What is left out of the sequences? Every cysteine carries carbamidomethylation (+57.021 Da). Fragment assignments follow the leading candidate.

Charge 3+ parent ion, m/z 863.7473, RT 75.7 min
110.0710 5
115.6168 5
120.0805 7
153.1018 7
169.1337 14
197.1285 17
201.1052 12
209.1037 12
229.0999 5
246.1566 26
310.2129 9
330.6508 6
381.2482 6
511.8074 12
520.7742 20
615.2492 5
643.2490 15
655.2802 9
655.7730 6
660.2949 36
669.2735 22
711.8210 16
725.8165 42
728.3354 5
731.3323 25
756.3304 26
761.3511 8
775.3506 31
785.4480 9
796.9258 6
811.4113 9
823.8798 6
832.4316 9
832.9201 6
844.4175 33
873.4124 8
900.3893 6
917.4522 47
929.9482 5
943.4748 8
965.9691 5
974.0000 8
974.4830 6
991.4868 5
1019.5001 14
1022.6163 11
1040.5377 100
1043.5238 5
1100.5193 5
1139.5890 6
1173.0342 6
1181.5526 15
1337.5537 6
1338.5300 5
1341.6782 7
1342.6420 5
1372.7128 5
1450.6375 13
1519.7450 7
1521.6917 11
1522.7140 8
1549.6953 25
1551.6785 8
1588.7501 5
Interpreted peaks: imm. H 110.0710, imm. F 120.0805, internal-VP-CO 169.1337, internal-VP 197.1285, y2 246.1566, internal-LVP 310.2129, y6++ 330.6508, internal-PVIA 381.2482, y10++ 520.7742, a5 615.2492, b5 643.2490, y6 660.2949, b11++ 669.2735, b12++ 725.8165, a6 728.3354, y7 731.3323, b6 756.3304, b13++ 775.3506, b14++ 823.8798, y8 844.4175, b15++ 873.4124, y17++ 917.4522, b16++ 929.9482, y9 943.4748, y18++ 974.0000, y10 1040.5377, b11 1337.5537, b12 1450.6375, a13 1521.6917, b13 1549.6953
Proposed sequence: FNDEHIPDSPYLVPVIAPSDDAR plus a sodium ion in place of a proton (+21.982 Da), site not determined (40%)
Observed mass: 2588.220 Da

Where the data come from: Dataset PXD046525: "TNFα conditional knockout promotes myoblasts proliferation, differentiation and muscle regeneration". The specimen is from Mus musculus. Conditions of this sample: material: primary myoblasts; genotype: floxed control (Tnf flox); time: 2 days differentiation; extract: nuclear protein fraction. The proteins had been digested by trypsin. Fragmentation was carried out by HCD, with Orbitrap Exploris 480 as the instrument.